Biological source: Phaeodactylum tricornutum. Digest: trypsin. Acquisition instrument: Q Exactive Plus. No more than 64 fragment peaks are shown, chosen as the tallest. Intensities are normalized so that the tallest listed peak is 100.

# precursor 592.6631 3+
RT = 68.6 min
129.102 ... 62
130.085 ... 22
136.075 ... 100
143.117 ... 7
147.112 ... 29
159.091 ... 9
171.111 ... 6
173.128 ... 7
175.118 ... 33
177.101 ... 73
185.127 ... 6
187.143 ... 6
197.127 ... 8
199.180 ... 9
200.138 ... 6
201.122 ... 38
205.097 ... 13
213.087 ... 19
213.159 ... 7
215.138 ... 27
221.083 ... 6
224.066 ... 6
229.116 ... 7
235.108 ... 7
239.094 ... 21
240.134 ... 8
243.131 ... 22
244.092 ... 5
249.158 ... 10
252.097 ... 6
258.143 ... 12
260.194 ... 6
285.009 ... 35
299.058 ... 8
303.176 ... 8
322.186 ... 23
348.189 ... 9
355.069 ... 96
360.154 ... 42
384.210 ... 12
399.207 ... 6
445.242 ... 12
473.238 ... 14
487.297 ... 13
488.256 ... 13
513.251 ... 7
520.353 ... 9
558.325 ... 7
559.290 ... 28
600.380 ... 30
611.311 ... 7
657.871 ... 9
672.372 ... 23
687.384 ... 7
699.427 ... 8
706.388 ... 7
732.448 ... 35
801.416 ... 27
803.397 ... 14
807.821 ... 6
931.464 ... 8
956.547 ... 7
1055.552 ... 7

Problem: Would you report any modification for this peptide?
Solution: Modifications to report: none.

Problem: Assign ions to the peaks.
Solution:
- 129.102: y1-H2O
- 130.085: y1-NH3
- 147.112: y1
- 177.101: a2
- 187.143: y3 2+
- 205.097: b2
- 260.194: y2
- 360.154: int PDF
- 473.238: int LPDF
- 487.297: y8 2+
- 520.353: y4
- 559.290: b5
- 657.871: y11 2+
- 803.397: b7
- 931.464: b8
- 956.547: y8-NH3

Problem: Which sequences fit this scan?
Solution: GFEKPPFQLPDFIIK
Probability: 0.99

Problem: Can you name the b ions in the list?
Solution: b2, b5, b7 and b8.

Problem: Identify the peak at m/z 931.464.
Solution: The ion b8 gives the peak at m/z 931.464; it corresponds to the first 8 residues (GFEKPPFQ), charge 1+.

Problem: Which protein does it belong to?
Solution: PSP proline-rich domain-containing protein (PHATRDRAFT_49469, B7GAP7), residues 179 to 193.